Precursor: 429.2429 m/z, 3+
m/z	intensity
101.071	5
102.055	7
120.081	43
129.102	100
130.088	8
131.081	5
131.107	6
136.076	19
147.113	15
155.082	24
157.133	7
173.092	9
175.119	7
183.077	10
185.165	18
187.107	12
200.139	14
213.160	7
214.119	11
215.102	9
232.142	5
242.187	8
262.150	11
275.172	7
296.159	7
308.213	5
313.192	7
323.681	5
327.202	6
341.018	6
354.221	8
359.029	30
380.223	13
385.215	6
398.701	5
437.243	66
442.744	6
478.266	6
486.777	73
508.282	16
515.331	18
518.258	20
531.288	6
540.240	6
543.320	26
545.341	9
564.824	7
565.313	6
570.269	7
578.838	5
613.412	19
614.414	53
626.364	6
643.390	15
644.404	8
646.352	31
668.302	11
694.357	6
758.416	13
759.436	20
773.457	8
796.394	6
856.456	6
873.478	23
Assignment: EALVNLKNEGAK
Match confidence: confident
Formula: C55H96N16O19 | Theoretical neutral mass: 1284.7038 Da | Error: +2.4 ppm | Cleavages seen: 9 of 11 | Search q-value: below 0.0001 | Organism: Cellulophaga lytica
Annotation: y1 (147.113), y3 (275.172), y5 (518.258), y6 (646.352), y6++ (323.681), y7 (759.436), y7++ (380.223), y8 (873.478), y8++ (437.243), y9++ (486.777), y10++ (543.320), y11++ (578.838), y1-H2O (129.102), y1-NH3 (130.088), y2-H2O (200.139), y8-NH3 (856.456), y9-NH3++ (478.266), b2-H2O (183.077), b3-H2O (296.159), a1 (102.055), a2 (173.092), internal-LVN (327.202)

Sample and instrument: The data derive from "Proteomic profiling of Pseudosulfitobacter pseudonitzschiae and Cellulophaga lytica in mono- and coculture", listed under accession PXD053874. The study's record names Cellulophaga lytica and Pseudosulfitobacter pseudonitzschiae. Digestion of the proteins employed trypsin. Recorded with HCD fragmentation (instrument: Orbitrap Exploris 480).